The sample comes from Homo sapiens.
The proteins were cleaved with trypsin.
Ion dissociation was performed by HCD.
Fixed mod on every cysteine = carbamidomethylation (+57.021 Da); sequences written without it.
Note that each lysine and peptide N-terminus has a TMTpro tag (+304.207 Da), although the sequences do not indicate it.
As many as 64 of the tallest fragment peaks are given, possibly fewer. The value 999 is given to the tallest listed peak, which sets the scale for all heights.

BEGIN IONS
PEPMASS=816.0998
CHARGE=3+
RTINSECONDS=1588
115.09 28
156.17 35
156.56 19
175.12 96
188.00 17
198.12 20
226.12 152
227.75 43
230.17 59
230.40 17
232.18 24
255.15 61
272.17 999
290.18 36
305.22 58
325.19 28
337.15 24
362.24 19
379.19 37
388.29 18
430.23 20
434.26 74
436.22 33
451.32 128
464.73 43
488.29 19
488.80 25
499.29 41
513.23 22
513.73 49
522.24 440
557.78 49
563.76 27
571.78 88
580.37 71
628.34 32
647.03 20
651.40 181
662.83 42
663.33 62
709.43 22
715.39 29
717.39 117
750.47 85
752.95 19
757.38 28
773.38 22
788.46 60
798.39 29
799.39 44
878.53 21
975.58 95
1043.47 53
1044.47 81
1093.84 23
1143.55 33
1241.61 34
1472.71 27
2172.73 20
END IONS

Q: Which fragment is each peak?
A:
- 451.32: y1
- 580.37: y2
- 651.40: y3
- 750.47: y4
- 878.53: y5
- 975.58: y6
- 488.29: y6(2+)
- 362.24: b1
- 499.29: b2
- 628.34: b3
- 757.38: b4
- 379.19: b4(2+)
- 436.22: b5(2+)
- 464.73: b6(2+)
- 1043.47: b7
- 522.24: b7(2+)
- 571.78: b8(2+)
- 1241.61: b9
- 513.23: b7-H2O(2+)
- 513.73: b7-NH3(2+)
- 662.83: b10-H2O(2+)
- 325.19: PQV internal
- 305.22: tag ion
- 663.33: b10-H2O(2+) isotope

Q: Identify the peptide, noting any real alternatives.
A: GHEENGDVVTEPQVAEK
Conf.: very high